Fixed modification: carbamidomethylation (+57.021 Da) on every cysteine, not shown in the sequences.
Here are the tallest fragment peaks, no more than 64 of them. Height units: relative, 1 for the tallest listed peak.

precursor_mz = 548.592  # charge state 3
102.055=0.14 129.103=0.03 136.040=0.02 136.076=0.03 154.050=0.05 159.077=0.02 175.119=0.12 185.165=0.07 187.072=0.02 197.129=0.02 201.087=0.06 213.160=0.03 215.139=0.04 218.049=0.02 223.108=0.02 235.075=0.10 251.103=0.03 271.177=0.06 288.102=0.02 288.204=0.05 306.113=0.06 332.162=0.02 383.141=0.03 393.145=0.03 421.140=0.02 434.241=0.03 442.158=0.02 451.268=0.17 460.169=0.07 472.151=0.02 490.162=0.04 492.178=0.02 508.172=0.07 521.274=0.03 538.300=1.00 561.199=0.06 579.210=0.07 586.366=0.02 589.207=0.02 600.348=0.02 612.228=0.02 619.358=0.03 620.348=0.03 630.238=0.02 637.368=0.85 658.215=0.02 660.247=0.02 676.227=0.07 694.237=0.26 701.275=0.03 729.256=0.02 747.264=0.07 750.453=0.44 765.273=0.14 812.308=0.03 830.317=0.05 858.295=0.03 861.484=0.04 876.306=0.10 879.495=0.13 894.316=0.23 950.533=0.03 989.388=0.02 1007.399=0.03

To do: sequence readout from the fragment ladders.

Precursor record: m/z 548.592 | charge 3+ | neutral mass 1642.754 Da.

y series, read from the C-terminus, starting from water plus a proton (19.018):
y1 175.119: +156.101 = R
y2 288.204: +113.085 = L/I
y3 451.268: +163.064 = Y
y4 538.300: +87.032 = S
y5 637.368: +99.068 = V
y6 750.453: +113.085 = L/I
y7 879.495: +129.042 = E
y8 950.533: +71.038 = A
Remainder from the last y ion to MH+: 693.23 = a gap that this step does not resolve

Here is the b series, read from the N-terminus and starting from a proton (1.007):
b2 235.075: +234.068 = a gap that may be M(+15.99) + S (this step gives no order)
b3 306.113: +71.038 = A
b4 393.145: +87.032 = S
b5 508.172: +115.027 = D
b6 579.210: +71.038 = A
b7 694.237: +115.027 = D
b8 765.273: +71.036 = A
b9 894.316: +129.043 = E
b10 1007.399: +113.083 = L/I

From these steps alone: <234.068>ASDADAELVSYLR. Each L may be isoleucine.

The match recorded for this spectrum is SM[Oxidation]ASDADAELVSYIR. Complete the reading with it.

- SM[Oxidation]: calculated 234.067, observed 234.068
The peptide's calculated mass is 1642.751 Da.

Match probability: 99%
Matched peaks:
102.055 → immonium E
136.076 → immonium Y
159.077 → int AS
175.119 → y1
185.165 → int LV-CO
187.072 → int DA
201.087 → int AE
213.160 → int LV
223.108 → int SY-CO
235.075 → b2
251.103 → int SY
271.177 → y2-NH3
288.102 → b3-H2O
288.204 → y2
306.113 → b3
393.145 → b4
421.140 → int M[Oxidation]ASD
434.241 → y3-NH3
451.268 → y3
490.162 → b5-H2O
508.172 → b5
521.274 → y4-NH3
538.300 → y4
561.199 → b6-H2O
579.210 → b6
619.358 → y5-H2O
620.348 → y5-NH3
630.238 → b7-CH4SO
637.368 → y5
676.227 → b7-H2O
694.237 → b7
701.275 → b8-CH4SO
747.264 → b8-H2O
750.453 → y6
765.273 → b8
830.317 → b9-CH4SO
861.484 → y7-H2O
876.306 → b9-H2O
879.495 → y7
894.316 → b9
950.533 → y8
989.388 → b10-H2O
1007.399 → b10